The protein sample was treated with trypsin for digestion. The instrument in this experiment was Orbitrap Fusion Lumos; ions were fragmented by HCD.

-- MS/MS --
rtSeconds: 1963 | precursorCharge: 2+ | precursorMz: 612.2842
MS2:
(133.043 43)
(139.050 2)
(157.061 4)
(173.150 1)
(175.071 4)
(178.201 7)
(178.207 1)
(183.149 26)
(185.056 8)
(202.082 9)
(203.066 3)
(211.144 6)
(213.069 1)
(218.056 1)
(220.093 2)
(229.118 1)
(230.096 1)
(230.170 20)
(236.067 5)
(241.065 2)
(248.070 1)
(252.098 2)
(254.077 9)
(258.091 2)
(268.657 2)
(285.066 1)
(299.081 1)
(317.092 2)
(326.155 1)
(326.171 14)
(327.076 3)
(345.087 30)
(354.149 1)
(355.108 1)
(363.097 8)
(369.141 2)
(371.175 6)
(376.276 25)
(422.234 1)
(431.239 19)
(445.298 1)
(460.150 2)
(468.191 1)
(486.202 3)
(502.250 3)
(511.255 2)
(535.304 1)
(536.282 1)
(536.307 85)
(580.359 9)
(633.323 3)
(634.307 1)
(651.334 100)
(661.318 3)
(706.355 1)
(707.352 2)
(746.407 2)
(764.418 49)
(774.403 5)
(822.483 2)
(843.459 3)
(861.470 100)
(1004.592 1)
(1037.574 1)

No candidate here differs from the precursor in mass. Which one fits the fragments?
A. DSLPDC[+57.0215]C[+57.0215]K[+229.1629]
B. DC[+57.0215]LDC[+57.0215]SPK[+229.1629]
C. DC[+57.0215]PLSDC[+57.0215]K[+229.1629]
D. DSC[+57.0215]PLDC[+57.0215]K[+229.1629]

Answer: D, DSC[+57.0215]PLDC[+57.0215]K[+229.1629].

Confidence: 0.99
Explained peaks: imm. C(cam) = 133.04, a2 = 175.07, PL-CO internal = 183.15, b2-H2O = 185.06, b2 = 203.07, PL internal = 211.14, LD internal = 229.12, C[+57.0215]P-CO internal = 230.10, cleaved tag = 230.17, SC[+57.0215] internal = 248.07, C[+57.0215]P internal = 258.09, PLD internal = 326.17, b3-H2O = 345.09, b3 = 363.10, C[+57.0215]PL internal = 371.18, y1 = 376.28, y5-H2O²⁺ = 422.23, y5²⁺ = 431.24, b4 = 460.15, C[+57.0215]PLD internal = 486.20, y6-H2O²⁺ = 502.25, y6²⁺ = 511.26, y2 = 536.31, y3-H2O = 633.32, y3-NH3 = 634.31, y3 = 651.33, y4-H2O = 746.41, y4 = 764.42, y5-H2O = 843.46, y5 = 861.47